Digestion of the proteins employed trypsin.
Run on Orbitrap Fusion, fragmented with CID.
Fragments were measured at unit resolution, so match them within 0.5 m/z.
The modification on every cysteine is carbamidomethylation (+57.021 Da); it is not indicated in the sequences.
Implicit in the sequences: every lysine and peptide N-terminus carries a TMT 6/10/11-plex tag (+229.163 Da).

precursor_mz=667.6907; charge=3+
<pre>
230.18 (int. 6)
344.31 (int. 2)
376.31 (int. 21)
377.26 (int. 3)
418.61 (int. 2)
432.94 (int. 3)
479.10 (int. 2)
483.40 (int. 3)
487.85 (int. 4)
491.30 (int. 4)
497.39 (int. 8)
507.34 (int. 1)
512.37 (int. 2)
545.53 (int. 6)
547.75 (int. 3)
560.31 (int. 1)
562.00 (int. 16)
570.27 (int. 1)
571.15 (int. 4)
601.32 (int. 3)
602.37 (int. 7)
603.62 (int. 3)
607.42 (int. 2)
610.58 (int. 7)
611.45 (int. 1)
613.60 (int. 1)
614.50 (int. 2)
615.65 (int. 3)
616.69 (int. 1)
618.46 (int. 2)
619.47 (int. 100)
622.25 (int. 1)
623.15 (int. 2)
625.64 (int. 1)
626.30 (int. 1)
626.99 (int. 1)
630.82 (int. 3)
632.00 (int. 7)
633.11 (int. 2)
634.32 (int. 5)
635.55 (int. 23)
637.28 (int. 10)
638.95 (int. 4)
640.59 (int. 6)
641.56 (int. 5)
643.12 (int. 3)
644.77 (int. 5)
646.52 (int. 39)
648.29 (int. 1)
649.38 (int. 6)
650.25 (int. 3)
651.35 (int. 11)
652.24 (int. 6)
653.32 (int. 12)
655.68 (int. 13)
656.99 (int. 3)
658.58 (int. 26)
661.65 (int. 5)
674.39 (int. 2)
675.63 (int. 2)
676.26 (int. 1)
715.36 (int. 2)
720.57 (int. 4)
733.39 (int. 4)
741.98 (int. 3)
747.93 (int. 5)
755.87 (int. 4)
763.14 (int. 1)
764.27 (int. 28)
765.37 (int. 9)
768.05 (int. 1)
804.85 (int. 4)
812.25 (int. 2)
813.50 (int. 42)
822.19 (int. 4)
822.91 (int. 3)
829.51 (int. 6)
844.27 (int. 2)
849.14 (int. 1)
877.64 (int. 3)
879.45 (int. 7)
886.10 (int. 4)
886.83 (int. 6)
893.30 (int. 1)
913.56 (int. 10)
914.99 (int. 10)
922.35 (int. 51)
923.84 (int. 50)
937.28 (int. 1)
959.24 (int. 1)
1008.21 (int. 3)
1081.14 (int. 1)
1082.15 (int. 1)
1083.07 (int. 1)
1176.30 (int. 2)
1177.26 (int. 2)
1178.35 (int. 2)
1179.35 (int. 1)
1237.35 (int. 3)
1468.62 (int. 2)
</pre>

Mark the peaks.
376.31: y1 +K, 491.30: y2 +D, 651.35: y3 +C, 764.27: y4 +I, 879.45: y5 +D, 747.93: y8^2+ +KEE, 829.51: y9^2+ +Y, 432.94: b3^2+ +NYK, 497.39: b4^2+ +E, 562.00: b5^2+ +E, 619.47: b6^2+ +D, 755.87: b8^2+ +IC, 813.50: b9^2+ +D, 634.32: y3-NH3, 377.26: y1 isotope, 652.24: y3 isotope, 765.37: y4 isotope

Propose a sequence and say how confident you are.
NYKEEDICDK
Match confidence: very high
Lower-ranked matches: -